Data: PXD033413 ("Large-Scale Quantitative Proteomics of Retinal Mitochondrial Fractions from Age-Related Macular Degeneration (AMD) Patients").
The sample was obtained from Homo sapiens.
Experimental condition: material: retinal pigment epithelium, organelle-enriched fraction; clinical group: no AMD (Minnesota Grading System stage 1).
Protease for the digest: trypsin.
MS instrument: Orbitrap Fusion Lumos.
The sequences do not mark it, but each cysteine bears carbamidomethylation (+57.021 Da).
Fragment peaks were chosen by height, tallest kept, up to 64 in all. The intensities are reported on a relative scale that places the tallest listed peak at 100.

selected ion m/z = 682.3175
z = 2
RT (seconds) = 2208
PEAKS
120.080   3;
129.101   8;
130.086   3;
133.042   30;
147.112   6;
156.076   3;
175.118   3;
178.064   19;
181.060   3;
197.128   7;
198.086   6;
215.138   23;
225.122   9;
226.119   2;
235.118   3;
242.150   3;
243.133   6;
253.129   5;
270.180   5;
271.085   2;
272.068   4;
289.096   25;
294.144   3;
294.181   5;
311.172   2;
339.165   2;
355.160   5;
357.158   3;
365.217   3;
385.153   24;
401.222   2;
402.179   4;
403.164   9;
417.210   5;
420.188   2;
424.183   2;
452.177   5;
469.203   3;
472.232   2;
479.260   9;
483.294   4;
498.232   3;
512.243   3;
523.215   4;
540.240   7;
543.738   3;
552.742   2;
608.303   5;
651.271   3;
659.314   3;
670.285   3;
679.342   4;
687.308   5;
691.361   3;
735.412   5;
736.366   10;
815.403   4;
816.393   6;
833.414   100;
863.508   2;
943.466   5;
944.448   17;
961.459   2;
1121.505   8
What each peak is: 147.11 = y1; 833.41 = y6; 417.21 = y6 2+; 289.10 = b2; 402.18 = b3; 659.31 = b5; 129.10 = y1-H2O; 130.09 = y1-NH3; 687.31 = y5-H2O; 815.40 = y6-H2O; 816.39 = y6-NH3; 944.45 = y7-H2O; 271.09 = b2-H2O; 272.07 = b2-NH3; 385.15 = b3-NH3; 215.14 = internal-LE-CO; 225.12 = internal-LE-H2O; 243.13 = internal-LE; 403.16 = internal-CLE; 133.04 = immonium C(cam)
Putative IDs:
1. QCLEKEENWK (prob. 99%)
Chemical formula: C58H90N16O20S; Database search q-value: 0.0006; From protein: Mitogen-activated protein kinase kinase kinase 19 (MAP3K19, Q56UN5); Protein positions: 300-309; Taxon: Homo sapiens; Residues the ladder does not order: Q1-C2, E6-W9